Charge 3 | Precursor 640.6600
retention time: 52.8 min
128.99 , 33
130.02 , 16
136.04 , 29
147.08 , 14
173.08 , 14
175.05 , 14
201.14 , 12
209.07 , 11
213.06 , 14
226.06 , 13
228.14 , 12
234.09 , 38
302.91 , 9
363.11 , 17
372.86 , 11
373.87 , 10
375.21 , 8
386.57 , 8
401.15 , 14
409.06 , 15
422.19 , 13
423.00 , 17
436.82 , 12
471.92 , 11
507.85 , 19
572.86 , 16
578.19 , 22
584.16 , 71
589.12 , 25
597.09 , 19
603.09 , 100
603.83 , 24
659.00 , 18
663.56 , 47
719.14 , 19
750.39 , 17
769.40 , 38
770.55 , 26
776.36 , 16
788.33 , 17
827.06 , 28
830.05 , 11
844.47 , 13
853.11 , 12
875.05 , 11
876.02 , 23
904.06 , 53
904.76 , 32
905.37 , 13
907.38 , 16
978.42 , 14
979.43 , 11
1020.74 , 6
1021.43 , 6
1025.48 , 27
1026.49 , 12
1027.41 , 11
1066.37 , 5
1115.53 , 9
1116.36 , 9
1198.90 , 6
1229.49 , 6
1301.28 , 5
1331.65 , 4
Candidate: IGPDTHAIHAMGDKIESK
P(correct): 99%
Lower-ranked matches: -
Mods: none; Molecular formula: C82H134N24O27S; Precursor mass error: +0.6 ppm; Explained intensity: 45%; Bond coverage: 12 of 17; Protein: Propionyl-CoA carboxylase alpha chain, mitochondrial (pcca.L, A0A1L8HH71); Species: Xenopus laevis; Measured neutral mass: 1918.958 Da; Peptide ends: one end was not made by the enzyme; Stretches of unproven order: T5-I8, G12-D13, K14-I15
Explained peaks:
128.99 , 33 = y1-H2O
130.02 , 16 = none
136.04 , 29 = none
147.08 , 14 = y1
173.08 , 14 = none
175.05 , 14 = none
201.14 , 12 = none
209.07 , 11 = none
213.06 , 14 = none
226.06 , 13 = none
228.14 , 12 = none
234.09 , 38 = y2
302.91 , 9 = y5^2
363.11 , 17 = y3
372.86 , 11 = y10^3
373.87 , 10 = none
375.21 , 8 = none
386.57 , 8 = none
401.15 , 14 = none
409.06 , 15 = none
422.19 , 13 = none
423.00 , 17 = none
436.82 , 12 = none
471.92 , 11 = b9^2
507.85 , 19 = none
572.86 , 16 = b11^2
578.19 , 22 = none
584.16 , 71 = y16^3
589.12 , 25 = none
597.09 , 19 = none
603.09 , 100 = y17^3
603.83 , 24 = none
659.00 , 18 = b13^2
663.56 , 47 = none
719.14 , 19 = y13^2 or y6
750.39 , 17 = none
769.40 , 38 = y14^2
770.55 , 26 = none
776.36 , 16 = y7
788.33 , 17 = none
827.06 , 28 = y15^2
830.05 , 11 = none
844.47 , 13 = none
853.11 , 12 = none
875.05 , 11 = none
876.02 , 23 = none
904.06 , 53 = y17^2
904.76 , 32 = none
905.37 , 13 = none
907.38 , 16 = y8
978.42 , 14 = y9
979.43 , 11 = y9 iso1
1020.74 , 6 = none
1021.43 , 6 = none
1025.48 , 27 = none
1026.49 , 12 = none
1027.41 , 11 = none
1066.37 , 5 = none
1115.53 , 9 = y10
1116.36 , 9 = none
1198.90 , 6 = none
1229.49 , 6 = none
1301.28 , 5 = none
1331.65 , 4 = none

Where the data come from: Taxon: Xenopus laevis. Sample conditions: material: egg extract; extract: biotinylated H3.3 N-terminal tail peptide pull-down, streptavidin beads. enzyme=trypsin. Measured on Orbitrap Fusion (HCD). The fragment scans are low resolution (about ±0.5 m/z).